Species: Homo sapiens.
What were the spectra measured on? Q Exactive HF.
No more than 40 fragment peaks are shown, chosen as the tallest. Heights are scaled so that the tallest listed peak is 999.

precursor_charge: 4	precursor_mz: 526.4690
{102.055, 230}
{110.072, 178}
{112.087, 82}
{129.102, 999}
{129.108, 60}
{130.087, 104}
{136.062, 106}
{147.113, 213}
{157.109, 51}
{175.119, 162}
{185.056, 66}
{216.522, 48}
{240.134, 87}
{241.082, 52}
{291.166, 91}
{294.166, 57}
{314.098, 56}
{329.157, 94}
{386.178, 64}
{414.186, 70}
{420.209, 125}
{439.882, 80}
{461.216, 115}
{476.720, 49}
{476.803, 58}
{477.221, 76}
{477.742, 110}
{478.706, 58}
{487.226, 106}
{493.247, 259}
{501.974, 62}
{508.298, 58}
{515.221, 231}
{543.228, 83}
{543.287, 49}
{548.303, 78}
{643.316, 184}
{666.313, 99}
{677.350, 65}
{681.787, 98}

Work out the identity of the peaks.
ion	m/z
imm(E)	102.055
imm(R-NH3)	112.087
y1-H2O	129.102
y1-NH3	130.087
y1	147.113
y3	291.166
b3	329.157
b4	386.178
b8-H3PO4^2	414.186
y4	420.209
b9-H3PO4^2	478.706
a5	487.226
prec-H3PO4^4	501.974
b5	515.221
b10-H3PO4^2	543.228
y5	548.303
b6	643.316
y6	677.350
y12-H3PO4^2	681.787

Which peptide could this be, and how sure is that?
RGDGEKS[Phospho]DEENEEKEGSK (confident, 99%)

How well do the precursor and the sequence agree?
m/z calculated: 526.4682. Resulting error: +1.5 ppm.

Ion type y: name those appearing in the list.
y1, y3, y4, y5 and y6.

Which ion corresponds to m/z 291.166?
That peak, m/z 291.166, is y3: the last 3 residues (GSK), charge 1+.